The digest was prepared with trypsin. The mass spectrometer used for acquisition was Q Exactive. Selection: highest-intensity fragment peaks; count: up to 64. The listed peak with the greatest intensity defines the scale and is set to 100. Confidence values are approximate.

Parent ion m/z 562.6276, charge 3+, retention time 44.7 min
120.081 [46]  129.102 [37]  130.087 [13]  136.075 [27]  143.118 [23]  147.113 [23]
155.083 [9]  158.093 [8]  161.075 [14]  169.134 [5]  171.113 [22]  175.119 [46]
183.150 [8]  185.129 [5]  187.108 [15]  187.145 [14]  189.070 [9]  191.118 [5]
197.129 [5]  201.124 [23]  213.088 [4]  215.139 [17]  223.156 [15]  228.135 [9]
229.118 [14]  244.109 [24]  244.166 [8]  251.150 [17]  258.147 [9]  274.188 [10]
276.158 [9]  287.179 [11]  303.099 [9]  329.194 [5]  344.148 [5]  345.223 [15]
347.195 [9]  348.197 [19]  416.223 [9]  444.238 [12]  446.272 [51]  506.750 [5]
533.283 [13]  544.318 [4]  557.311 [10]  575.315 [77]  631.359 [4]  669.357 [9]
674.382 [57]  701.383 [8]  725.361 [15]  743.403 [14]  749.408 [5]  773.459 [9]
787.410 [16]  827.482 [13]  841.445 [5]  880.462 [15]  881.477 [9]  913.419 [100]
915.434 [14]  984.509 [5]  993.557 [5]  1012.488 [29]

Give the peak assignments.
int. AV-CO 143.118; int. PG 155.083; y1-NH3 158.093; a2 161.075; int. AV 171.113; y1 175.119; b2 189.070; int. VE-CO 201.124; int. VE 229.118; y2 274.188; int. EDV 344.148; y3 345.223; b4 444.238; y4 446.272; b10 2+ 506.750; y5-H2O 557.311; y5 575.315; b7 669.357; y6 674.382; y14 2+ 749.408; y7 773.459; b9 913.419; b10 1012.488

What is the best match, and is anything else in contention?
1) GMVRPGAEDVVETAVR: confident, 99%